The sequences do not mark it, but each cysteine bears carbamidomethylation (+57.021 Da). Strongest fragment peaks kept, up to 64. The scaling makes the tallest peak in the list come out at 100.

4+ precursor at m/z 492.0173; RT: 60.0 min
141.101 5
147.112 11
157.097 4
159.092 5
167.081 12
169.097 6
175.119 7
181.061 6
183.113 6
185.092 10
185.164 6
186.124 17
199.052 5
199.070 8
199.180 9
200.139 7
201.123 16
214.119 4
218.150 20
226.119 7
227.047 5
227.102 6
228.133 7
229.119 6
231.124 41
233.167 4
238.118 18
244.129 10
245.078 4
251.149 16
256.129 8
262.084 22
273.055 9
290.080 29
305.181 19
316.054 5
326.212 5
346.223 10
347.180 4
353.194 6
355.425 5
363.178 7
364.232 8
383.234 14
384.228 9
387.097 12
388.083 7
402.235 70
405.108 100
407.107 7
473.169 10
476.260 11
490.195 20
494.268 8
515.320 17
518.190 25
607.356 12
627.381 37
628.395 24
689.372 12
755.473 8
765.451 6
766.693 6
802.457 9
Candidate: CEDILNVLDKHLIPSAK
Estimated confidence: 99%
Other candidates: none close
Elemental formula: C86H145N23O27S; Monoisotopic mass: 1964.0401 Da; Intensity explained: 65%; Backbone bonds with an ion: 10 of 16; From protein: DNA damage checkpoint protein rad24 (MMYC01_205052, A0A175W2D6); Residues: 105-121; Observed mass: 1964.040 Da; Peptide ends: one end was not made by the enzyme
Ion assignments: 147.112 is y1+, 218.150 is y2+, 305.181 is y3+, 402.235 is y4+, 515.320 is y5+, 628.395 is y6+, 383.234 is y7++, 290.080 is b2+, 405.108 is b3+, 518.190 is b4+, 200.139 is y2-H2O+, 201.123 is y2-NH3+, 384.228 is y4-H2O+, 387.097 is b3-H2O+, 262.084 is a2+, 490.195 is a4+, 157.097 is internal PS-CO, 167.081 is internal PS-H2O, 185.092 is internal PS, 186.124 is internal NV-CO, 214.119 is internal NV, 228.133 is internal LN, 229.119 is internal DI, 238.118 is internal PSA-H2O, 244.129 is internal DK, 245.078 is internal ED, 251.149 is internal HL, 256.129 is internal PSA, 364.232 is internal HLI, 494.268 is internal LDKH

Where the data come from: The sample under study is from Madurella mycetomatis. Recorded for this sample: strain: MM55; material: mycelia; treatment: iron limitation; time: 7 days; medium: iron-deplete yeast nitrogen base with glucose and glutamine, pH 6.5; extract: SDS lysate, FASP tryptic digest. The protease here was trypsin. Instrument: Q Exactive, HCD.